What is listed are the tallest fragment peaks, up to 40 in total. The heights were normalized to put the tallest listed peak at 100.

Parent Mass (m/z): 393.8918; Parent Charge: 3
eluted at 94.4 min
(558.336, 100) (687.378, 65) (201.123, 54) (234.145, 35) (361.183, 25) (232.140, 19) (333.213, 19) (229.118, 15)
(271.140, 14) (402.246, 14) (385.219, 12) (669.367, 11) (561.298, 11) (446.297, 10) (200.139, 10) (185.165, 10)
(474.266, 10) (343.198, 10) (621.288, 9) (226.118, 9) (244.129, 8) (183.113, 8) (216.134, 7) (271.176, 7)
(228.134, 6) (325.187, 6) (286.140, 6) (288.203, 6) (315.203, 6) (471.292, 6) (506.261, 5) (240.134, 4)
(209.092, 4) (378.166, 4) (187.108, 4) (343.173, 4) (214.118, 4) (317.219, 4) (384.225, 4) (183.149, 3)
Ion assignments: y2+ 234.15 | y3+ 333.21 | y4+ 446.30 | b2+ 244.13 | b3+ 343.20 | b4+ 506.26 | b5+ 621.29 | b2-H2O+ 226.12 | b3-H2O+ 325.19 | a2+ 216.13 | a3+ 315.20 | internal-VYD 378.17
Possible sequences:
1) DKVYDIIVSK (confident)
Modifications: none
Chemical formula: C54H90N12O17
Mass error: -0.9 ppm
Cleavages seen: 7 of 9
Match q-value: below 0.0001
Protein match: Acyl carrier protein (acpP, Q8KAN9)
Precursor neutral mass: 1178.654 Da
Order taken from the database: D1-K2, S9-K10
Looks chimeric with: KSVVGFSLEGR (3+, m/z 393.56): y2+ 232.14 | y3+ 361.18 | b5+ 471.29 | y4+ 474.27 | y5+ 561.30

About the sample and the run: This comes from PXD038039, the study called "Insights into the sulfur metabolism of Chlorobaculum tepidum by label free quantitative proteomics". Biological source: Chlorobaculum tepidum TLS. Conditions of this sample: material: whole cell lysate; time: 40 hours post incubation. Protease used: trypsin. Fragmented using HCD.